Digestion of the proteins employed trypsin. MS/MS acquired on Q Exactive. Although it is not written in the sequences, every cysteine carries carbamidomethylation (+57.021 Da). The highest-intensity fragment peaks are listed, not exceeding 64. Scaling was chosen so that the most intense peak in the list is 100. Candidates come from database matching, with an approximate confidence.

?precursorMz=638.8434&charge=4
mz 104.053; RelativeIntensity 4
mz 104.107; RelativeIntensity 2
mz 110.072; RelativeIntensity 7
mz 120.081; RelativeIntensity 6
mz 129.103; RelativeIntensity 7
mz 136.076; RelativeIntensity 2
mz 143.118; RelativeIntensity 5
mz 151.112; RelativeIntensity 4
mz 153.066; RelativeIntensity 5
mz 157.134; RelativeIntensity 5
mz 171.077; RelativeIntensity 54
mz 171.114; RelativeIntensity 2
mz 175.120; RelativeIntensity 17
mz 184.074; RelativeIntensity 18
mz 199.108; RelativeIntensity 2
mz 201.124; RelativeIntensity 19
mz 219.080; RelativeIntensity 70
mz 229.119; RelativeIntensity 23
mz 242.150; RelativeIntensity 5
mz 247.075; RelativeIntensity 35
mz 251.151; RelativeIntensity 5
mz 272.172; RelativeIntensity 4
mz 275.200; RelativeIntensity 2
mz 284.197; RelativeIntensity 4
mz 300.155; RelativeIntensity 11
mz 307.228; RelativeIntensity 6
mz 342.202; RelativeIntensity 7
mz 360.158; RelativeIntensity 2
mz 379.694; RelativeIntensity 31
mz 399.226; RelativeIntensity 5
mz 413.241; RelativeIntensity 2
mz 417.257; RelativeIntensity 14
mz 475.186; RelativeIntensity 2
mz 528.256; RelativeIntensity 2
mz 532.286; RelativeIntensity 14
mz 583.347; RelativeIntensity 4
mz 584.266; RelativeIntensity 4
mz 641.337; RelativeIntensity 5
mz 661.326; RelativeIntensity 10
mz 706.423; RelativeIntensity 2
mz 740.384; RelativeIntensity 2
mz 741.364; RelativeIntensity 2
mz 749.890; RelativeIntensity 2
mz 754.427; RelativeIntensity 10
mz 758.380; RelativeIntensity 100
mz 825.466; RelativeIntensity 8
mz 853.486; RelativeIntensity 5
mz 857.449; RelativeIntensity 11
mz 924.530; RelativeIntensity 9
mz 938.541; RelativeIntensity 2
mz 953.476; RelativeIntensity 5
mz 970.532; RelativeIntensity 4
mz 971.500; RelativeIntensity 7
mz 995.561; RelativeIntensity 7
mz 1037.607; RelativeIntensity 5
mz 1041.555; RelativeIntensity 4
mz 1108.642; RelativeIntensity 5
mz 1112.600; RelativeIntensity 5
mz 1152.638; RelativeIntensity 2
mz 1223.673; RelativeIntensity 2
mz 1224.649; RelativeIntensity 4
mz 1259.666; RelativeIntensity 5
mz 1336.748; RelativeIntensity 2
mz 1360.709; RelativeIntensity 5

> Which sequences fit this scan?
DMLDLAVAIIHTFAALVPEDNKR
Chance of being right: 99%

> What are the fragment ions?
758.38 = b7, 219.08 = a2, 247.08 = b2, 379.69 = y6²⁺, 229.12 = internal-LD, 201.12 = internal-LD-CO, 175.12 = y1, 532.29 = y4, 417.26 = y3, 300.16 = internal-DLA, 857.45 = y7, 661.33 = y5, 110.07 = imm. H, 342.20 = internal-LDL, 120.08 = imm. F, 1112.60 = y10, 1259.67 = y11, 242.15 = internal-AVA, 143.12 = internal-AV-CO, 399.23 = internal-DLAV, 853.49 = y15-H2O²⁺, 1360.71 = y12, 251.15 = internal-IH, 104.05 = imm. M, 284.20 = internal-LAV, 584.27 = internal-PEDNK, 970.53 = y8, 1041.56 = y9, 360.16 = b3, 171.11 = internal-AV, 475.19 = b4, 938.54 = y17-H2O²⁺, 741.36 = y6-NH3, 413.24 = internal-LDLA, 740.38 = y13-H2O²⁺

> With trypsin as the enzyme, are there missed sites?
Yes: after K22 (1 in all).

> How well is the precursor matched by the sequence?
The expected m/z is 638.8440, making the error -0.9 ppm.

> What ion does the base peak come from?
That peak, m/z 758.380, is b7: the first 7 residues (DMLDLAV), charge 1+.

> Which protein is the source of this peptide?
DUF1941-domain-containing protein (NCU06445, U9W4J8), residues 99 to 121.